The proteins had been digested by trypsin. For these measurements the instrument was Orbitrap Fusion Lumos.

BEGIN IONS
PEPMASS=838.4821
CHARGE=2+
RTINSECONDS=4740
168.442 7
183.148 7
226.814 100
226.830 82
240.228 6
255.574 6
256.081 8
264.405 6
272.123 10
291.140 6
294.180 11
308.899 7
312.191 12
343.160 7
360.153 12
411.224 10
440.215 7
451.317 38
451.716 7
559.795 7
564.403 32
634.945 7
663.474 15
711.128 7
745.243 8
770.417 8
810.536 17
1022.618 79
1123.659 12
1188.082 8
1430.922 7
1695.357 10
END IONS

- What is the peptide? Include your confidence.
  VGDAPITPDFVLK[+304.2071] [very high, 99%]

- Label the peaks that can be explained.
  451.317 → y1+
564.403 → y2+
663.474 → y3+
810.536 → y4+
1022.618 → y6+
1123.659 → y7+
272.123 → b3+
343.160 → b4+
440.215 → b5+
294.180 → int. PIT-H2O
312.191 → int. PIT
360.153 → int. PDF

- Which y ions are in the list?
  y1, y2, y3, y4, y6 and y7.

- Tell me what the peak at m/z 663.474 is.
  You are looking at y3+ at m/z 663.474, which corresponds to the last 3 residues (VLK), charge 1+.

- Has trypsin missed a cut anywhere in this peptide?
  No missed cleavages.